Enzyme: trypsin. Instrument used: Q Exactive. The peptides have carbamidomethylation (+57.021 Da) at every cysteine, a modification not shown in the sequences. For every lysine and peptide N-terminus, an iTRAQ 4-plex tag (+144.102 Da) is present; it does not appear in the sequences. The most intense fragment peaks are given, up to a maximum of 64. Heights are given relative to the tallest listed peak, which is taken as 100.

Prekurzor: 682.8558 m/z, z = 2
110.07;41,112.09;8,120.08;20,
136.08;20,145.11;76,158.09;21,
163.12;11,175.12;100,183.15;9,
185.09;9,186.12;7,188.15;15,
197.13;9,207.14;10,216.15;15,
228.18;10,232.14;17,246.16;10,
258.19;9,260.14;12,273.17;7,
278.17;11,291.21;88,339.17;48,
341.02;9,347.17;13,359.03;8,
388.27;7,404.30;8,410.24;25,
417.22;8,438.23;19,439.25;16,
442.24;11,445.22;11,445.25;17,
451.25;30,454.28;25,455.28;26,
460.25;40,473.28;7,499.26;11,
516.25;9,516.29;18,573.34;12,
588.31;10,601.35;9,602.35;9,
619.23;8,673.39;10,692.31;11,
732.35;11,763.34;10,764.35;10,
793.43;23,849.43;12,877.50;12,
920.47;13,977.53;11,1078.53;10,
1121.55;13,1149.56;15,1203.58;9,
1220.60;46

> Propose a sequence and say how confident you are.
AASAAFQENVGR
Estimated confidence: firm

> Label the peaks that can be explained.
112.09	imm R-NH3
120.08	imm F
145.11	whole tag
158.09	y1-NH3
175.12	y1
188.15	a1
216.15	b1
232.14	y2
445.25	b4
516.29	b5
849.43	y7
920.47	b8
1078.53	y10
1149.56	y11

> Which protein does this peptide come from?
Tubulin-specific chaperone D (Tbcd, Q8BYA0), residues 511 to 522.

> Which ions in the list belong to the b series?
b1, b4, b5 and b8.

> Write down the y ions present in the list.
y1, y2, y7, y10 and y11.

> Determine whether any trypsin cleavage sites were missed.
No.